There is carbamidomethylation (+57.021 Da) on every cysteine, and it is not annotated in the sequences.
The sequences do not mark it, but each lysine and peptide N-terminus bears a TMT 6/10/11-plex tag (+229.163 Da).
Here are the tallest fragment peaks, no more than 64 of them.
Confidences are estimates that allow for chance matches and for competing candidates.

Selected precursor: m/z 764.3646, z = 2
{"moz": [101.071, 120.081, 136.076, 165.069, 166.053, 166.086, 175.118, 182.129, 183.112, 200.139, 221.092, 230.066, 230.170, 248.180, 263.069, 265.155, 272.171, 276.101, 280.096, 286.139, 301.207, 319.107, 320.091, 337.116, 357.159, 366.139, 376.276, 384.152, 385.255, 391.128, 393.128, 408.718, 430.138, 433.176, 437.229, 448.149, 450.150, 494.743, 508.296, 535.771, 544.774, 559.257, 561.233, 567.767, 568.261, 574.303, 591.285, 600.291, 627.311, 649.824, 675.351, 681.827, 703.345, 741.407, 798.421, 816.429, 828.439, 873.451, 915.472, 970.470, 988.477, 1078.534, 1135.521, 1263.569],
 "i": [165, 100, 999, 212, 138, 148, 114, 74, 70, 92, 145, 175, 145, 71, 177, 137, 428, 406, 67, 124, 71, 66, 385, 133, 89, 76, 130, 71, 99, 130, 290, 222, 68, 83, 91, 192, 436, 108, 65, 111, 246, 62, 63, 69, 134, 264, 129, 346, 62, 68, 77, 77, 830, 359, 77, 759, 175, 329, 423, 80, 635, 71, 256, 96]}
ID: ASGEELGDM(ox)QVF (99%)
Formula: C62[13C]4H103N14[15N]O24S; Monoisotopic mass: 1526.7126 Da; Mass error: +1.4 ppm; Matched intensity: 40%; Bonds covered: 9 of 11; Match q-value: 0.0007; Protein match: Glutamate synthase (DQK91_01375, A0A6P1ZLE9); Location: 131-142; Cleavage: one end was not made by the enzyme
Fragment annotation:
m/z 101.071: immonium Q
m/z 120.081: immonium F
m/z 166.086: y1
m/z 230.170: cleaved tag
m/z 265.155: y2
m/z 286.139: internal LGD
m/z 301.207: b1
m/z 320.091: internal GDM(ox)
m/z 391.128: internal DM(ox)Q
m/z 433.176: internal LGDM(ox)
m/z 448.149: internal GDM(ox)Q
m/z 574.303: b4
m/z 675.351: a5
m/z 703.345: b5
m/z 798.421: b6-H2O
m/z 816.429: b6
m/z 873.451: b7
m/z 970.470: b8-H2O
m/z 988.477: b8
m/z 1135.521: b9
m/z 1263.569: b10

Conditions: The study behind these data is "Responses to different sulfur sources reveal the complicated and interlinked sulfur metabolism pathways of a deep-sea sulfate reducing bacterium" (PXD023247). Source species: Oceanidesulfovibrio marinus. Experimental condition: run type: fraction series; strain: CS1; material: cells. Protease: trypsin. The fragmentation method was HCD, and the measurements were made on Q Exactive Plus.